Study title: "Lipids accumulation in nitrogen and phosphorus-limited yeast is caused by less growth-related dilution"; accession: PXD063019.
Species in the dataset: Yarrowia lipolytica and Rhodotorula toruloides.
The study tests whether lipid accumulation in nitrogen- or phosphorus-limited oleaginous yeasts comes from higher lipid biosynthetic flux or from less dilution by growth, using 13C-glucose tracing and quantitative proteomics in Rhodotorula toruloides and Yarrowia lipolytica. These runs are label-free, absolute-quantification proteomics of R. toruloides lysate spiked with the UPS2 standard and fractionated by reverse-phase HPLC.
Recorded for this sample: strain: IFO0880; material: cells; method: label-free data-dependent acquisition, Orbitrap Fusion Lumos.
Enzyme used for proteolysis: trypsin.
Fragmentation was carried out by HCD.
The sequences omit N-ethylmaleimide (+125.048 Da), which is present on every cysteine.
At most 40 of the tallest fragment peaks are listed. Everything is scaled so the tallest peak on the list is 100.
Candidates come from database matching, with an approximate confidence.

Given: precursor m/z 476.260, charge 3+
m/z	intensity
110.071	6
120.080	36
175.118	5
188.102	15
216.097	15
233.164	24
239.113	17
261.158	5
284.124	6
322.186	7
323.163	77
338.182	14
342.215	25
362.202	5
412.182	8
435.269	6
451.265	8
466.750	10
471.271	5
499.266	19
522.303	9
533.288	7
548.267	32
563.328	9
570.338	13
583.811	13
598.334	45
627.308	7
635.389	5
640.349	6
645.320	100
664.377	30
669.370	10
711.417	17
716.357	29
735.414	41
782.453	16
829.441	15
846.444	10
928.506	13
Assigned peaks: {"548.267": "y5", "645.320": "y6", "323.163": "y6(2+)", "716.357": "y7", "829.441": "y8", "928.506": "y9", "583.811": "y11(2+)", "640.349": "y12(2+)", "261.158": "b2", "362.202": "b3", "499.266": "b4", "598.334": "b5", "711.417": "b6", "782.453": "b7", "533.288": "b10(2+)", "627.308": "y6-18", "233.164": "a2", "471.271": "a4", "570.338": "a5", "239.113": "int(TH)", "284.124": "int(PGE)", "338.182": "int(THV)", "412.182": "int(PGEQ)", "451.265": "int(ITHV)", "110.071": "immonium H", "120.080": "immonium F"}
Top candidate: FITHVIAPGEQSK
Confidence: very strong
Alternative assignments: none found
Molecular formula: C65H103N17O19
Calculated mass: 1425.7616 Da
Intensity explained: 73%
Bonds covered: 9 of 12
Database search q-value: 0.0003
Stretches of unproven order: G9-E10, Q11-K13
Apparently also in the isolation window: NTATQLFR, 2+, precursor 475.76. Ions: y1 175.118, b2 216.097, y2 322.186, y3 435.269, y4 563.328, y5 664.377, y6 735.414